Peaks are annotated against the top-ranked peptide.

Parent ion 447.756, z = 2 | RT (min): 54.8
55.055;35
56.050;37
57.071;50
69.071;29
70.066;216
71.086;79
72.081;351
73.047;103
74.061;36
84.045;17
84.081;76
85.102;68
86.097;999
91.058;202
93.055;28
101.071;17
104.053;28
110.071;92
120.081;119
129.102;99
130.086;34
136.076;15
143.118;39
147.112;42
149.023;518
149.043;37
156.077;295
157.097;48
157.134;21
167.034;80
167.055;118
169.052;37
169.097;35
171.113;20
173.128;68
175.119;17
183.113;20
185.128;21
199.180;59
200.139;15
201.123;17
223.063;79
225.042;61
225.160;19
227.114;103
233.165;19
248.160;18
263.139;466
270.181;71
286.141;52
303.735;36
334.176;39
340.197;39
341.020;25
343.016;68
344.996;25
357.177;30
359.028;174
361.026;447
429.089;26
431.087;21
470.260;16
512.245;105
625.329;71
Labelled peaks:
72.081: imm. V
86.097: imm. L/I
110.071: imm. H
129.102: a2
156.077: y1
157.097: b2
227.114: y2
270.181: b3
286.141: int. IGD
340.197: y3
357.177: int. GDLA
512.245: y5
625.329: y6
Ranked matches:
1) VGIIGDLAH: moderate, 65%
2) something unlisted: very weak, 35%
Observed mass: 893.497 Da

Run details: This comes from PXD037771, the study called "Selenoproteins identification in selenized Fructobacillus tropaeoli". In terms of species, the sample is from Fructobacillus tropaeoli. The sample: strain: CRL 2034; material: cell-free extract; medium: MRSf; time: 24 h growth; extract: size-exclusion chromatography selenium peak fraction, trypsin digest. The proteins had been digested by trypsin. Data were collected with HCD fragmentation on Q Exactive HF.